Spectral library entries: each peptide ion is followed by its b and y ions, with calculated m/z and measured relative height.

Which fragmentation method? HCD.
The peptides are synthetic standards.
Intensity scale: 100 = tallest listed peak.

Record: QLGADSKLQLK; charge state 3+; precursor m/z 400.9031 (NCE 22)
147.113 / 3 <y1>
242.150 / 3 <b2>
251.173 / 1 <y4²⁺>
260.197 / 2 <y2>
299.171 / 1 <b3>
315.221 / 2 <y5²⁺>
350.685 / 1 <b7²⁺>
358.737 / 59 <y6²⁺>
388.255 / 2 <y3>
416.250 / 16 <y7²⁺>
451.769 / 6 <y8²⁺>
480.280 / 100 <y9²⁺>
485.235 / 2 <b5>
501.340 / 10 <y4>
527.798 / 1 <b10²⁺>
536.822 / 6 <y10²⁺>
629.434 / 1 <y5>
700.362 / 1 <b7>
716.466 / 2 <y6>
813.446 / 1 <b8>
831.493 / 1 <y7>
959.552 / 1 <y9>

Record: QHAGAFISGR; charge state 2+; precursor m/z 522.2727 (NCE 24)
232.140 / 3 <y2>
266.125 / 24 <b2>
319.172 / 19 <y3>
337.162 / 12 <b3>
432.257 / 16 <y4>
458.243 / 22 <y9²⁺>
579.325 / 34 <y5>
650.362 / 12 <y6>
707.383 / 53 <y7>
778.421 / 100 <y8>

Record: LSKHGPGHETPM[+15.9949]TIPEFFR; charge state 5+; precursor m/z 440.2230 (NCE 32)
175.119 / 17 <y1>
201.123 / 8 <b2>
315.163 / 5 <b9³⁺>
322.187 / 7 <y2>
348.179 / 22 <y5²⁺>
348.846 / 11 <b10³⁺>
381.196 / 16 <b11³⁺>
407.720 / 7 <b8²⁺>
430.208 / 2 <b12³⁺>
463.891 / 1 <b13³⁺>
469.256 / 29 <y3>
472.241 / 5 <b9²⁺>
522.765 / 38 <b10²⁺>
571.291 / 5 <b11²⁺>
598.298 / 22 <y4>
644.809 / 13 <b12²⁺>
695.339 / 100 <y18³⁺>
695.351 / 100 <y5>
1044.522 / 1 <b10>

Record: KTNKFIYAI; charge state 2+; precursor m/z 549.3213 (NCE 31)
132.102 / 78 <y1>
203.139 / 100 <y2>
230.150 / 8 <b2>
310.182 / 3 <b5²⁺>
344.193 / 15 <b3>
366.202 / 21 <y3>
366.724 / 9 <b6²⁺>
448.255 / 15 <b7²⁺>
472.288 / 35 <b4>
483.774 / 35 <b8²⁺>
619.356 / 28 <b5>
626.355 / 5 <y5>
732.440 / 65 <b6>
754.450 / 6 <y6>
868.493 / 21 <y7>
895.504 / 68 <b7>
966.541 / 56 <b8>
969.540 / 21 <y8>

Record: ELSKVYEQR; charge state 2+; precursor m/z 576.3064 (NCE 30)
175.119 / 9 <y1>
243.134 / 14 <b2>
303.178 / 42 <y2>
330.166 / 4 <b3>
411.727 / 21 <y6²⁺>
432.220 / 16 <y3>
455.243 / 53 <y7²⁺>
458.261 / 4 <b4>
511.785 / 21 <y8²⁺>
557.329 / 12 <b5>
595.283 / 100 <y4>
694.352 / 96 <y5>
720.393 / 2 <b6>
822.447 / 23 <y6>
849.435 / 5 <b7>
909.479 / 65 <y7>

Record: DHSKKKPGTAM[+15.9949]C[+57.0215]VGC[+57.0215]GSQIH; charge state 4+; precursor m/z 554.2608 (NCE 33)
127.050 / 1 <b2²⁺>
156.077 / 45 <y1>
242.629 / 2 <y4²⁺>
253.093 / 28 <b2>
269.161 / 19 <y2>
271.140 / 2 <y5²⁺>
340.125 / 5 <b3>
350.861 / 2 <b10³⁺>
351.155 / 13 <y6²⁺>
362.709 / 3 <b6²⁺>
379.666 / 4 <y7²⁺>
397.219 / 7 <y3>
399.873 / 23 <b11³⁺>
429.200 / 2 <y8²⁺>
453.217 / 26 <b12³⁺>
468.220 / 4 <b4>
484.251 / 12 <y4>
486.239 / 10 <b13³⁺>
505.247 / 7 <b14³⁺>
525.788 / 10 <b10²⁺>
541.273 / 51 <y5>
599.306 / 51 <b11²⁺>
679.321 / 47 <b12²⁺>
701.304 / 24 <y6>
728.855 / 10 <b13²⁺>
757.366 / 19 <b14²⁺>
758.325 / 100 <y7>
857.393 / 3 <y8>